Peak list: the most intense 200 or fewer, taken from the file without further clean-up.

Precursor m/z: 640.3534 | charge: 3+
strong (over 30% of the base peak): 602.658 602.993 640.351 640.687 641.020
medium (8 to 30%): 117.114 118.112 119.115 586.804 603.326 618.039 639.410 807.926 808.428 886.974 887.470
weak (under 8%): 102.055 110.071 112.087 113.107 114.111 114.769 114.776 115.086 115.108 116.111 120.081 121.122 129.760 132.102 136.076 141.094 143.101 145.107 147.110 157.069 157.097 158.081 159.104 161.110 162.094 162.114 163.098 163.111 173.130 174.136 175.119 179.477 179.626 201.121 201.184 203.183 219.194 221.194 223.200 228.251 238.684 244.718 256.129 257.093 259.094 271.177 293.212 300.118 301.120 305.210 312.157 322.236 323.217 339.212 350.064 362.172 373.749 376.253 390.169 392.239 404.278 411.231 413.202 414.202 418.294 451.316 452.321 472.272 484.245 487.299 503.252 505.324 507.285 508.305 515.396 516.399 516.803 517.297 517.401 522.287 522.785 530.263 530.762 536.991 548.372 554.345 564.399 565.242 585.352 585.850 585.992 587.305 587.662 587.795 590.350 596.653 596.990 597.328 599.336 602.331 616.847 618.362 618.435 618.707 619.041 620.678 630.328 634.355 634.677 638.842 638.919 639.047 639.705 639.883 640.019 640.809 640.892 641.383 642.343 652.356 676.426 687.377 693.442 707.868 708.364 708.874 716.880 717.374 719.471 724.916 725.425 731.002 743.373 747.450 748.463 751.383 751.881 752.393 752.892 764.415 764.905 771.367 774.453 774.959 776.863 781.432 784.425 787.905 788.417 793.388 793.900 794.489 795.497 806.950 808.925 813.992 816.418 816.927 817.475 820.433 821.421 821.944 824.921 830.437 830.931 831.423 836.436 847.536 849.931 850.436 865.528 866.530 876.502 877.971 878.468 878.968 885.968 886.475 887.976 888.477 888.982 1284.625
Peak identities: 102.055 is Imm-E, 112.087 is Imm-R-NH3, 113.107 is reporter ion, 114.111 is reporter ion, 115.108 is reporter ion, 116.111 is reporter ion, 117.114 is reporter ion, 118.112 is reporter ion, 119.115 is reporter ion, 121.122 is reporter ion, 132.102 is y1, 271.177 is y2-NH3, 305.210 is whole tag, 392.239 is b1, 487.299 is y5, 505.324 is b2, 516.803 is b6 2+, 522.287 is y10 2+, 522.785 is y10 2+ M+1, 586.804 is y11 2+, 587.305 is y11 2+ M+1, 616.847 is b8 2+, 634.355 is p-H2O 3+, 634.677 is p-NH3 3+, 640.351 is p 3+, 640.687 is p 3+ M+1, 641.020 is p 3+ M+2, 652.356 is b9 2+, 687.377 is y7, 707.868 is y13 2+, 708.364 is y13 2+ M+1, 716.880 is b10 2+, 747.450 is b4, 764.415 is y14 2+, 787.905 is b12 2+, 807.926 is b13-NH3 2+, 808.428 is b13-NH3 2+ M+1, 808.925 is b13-NH3 2+ M+2, 816.418 is y8, 876.502 is b5, 885.968 is b14-NH3 2+, 886.475 is b14-NH3 2+ M+1, 1284.625 is y12-NH3
Match: [+304.2054]-SIIEERAEAEAAGRI (secure, 99%)
PTMs: an iTRAQ 8-plex tag on the N-terminus
Chemical formula: C74[13C]7H139N24[15N]O28
Mass error: -2.2 ppm
Bonds covered: 11 of 14
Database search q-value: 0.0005
Observed mass: 1918.038 Da

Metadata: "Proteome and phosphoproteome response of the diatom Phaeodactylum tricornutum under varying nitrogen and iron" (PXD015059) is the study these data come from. Sampled organism(s): Phaeodactylum tricornutum. Conditions of this sample: material: cells. Proteins were cut into peptides with trypsin. Measurements were performed with LTQ Orbitrap Velos as the instrument.